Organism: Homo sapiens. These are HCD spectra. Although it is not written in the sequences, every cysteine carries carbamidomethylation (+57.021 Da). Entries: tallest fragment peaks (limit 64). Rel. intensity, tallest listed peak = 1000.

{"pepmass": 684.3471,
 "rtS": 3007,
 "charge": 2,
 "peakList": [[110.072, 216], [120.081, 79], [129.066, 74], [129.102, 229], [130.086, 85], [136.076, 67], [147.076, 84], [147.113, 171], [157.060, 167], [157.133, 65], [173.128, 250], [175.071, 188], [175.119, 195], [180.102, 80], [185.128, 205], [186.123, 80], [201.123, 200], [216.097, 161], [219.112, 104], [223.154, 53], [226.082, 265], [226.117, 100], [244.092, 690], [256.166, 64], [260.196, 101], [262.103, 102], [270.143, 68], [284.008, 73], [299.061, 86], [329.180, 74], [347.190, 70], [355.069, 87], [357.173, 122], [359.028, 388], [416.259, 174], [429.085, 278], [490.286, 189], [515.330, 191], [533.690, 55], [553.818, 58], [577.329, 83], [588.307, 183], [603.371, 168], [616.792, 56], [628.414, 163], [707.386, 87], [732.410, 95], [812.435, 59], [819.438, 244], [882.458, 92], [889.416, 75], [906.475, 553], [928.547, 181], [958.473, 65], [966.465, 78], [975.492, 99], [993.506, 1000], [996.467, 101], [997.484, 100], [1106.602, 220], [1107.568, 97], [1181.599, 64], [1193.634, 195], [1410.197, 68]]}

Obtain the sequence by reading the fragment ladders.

The precursor has m/z 684.3471 and charge 2+, which gives a neutral mass of 1366.680 Da.

y ladder, starting at 19.018 for water plus a proton, read from the C-terminus:
y1 147.113: +128.095 = K
y2 260.196: +113.083 = L/I
y4 490.286: +230.090 = a gap that fits E + T, or M + V (order open)
y5 603.371: +113.085 = L/I
y6 732.410: +129.039 = E
y7 819.438: +87.028 = S
y8 906.475: +87.037 = S
y9 993.506: +87.031 = S
y10 1106.602: +113.096 = L/I
y11 1193.634: +87.032 = S
Whole peptide (MH+) minus the last y ion: 174.05 = a gap consistent with S + S

We read the b series from the N-terminus, starting from a proton (1.007):
b2 175.071: +174.064 = a gap consistent with S + S
b3 262.103: +87.032 = S

Result: [174.064]SLSSSEL[230.090]LK, incomplete where a mass is shown. Each L may be isoleucine.

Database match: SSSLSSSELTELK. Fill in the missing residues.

Gap 174.064 -> SS (174.064)
Gap 230.090 -> TE (230.090)
Total: 1366.683 Da calculated, 1366.680 Da from the precursor.

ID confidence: confident
Ion assignments: 129.102 y1-H2O; 130.086 y1-NH3; 147.076 a2; 147.113 y1; 157.060 b2-H2O; 173.128 SL-CO internal; 175.071 b2; 201.123 SL internal; 244.092 b3-H2O; 260.196 y2; 262.103 b3; 357.173 b4-H2O; 490.286 y4; 588.307 y11-H2O++; 603.371 y5; 732.410 y6; 819.438 y7; 906.475 y8; 975.492 y9-H2O; 993.506 y9; 1106.602 y10; 1193.634 y11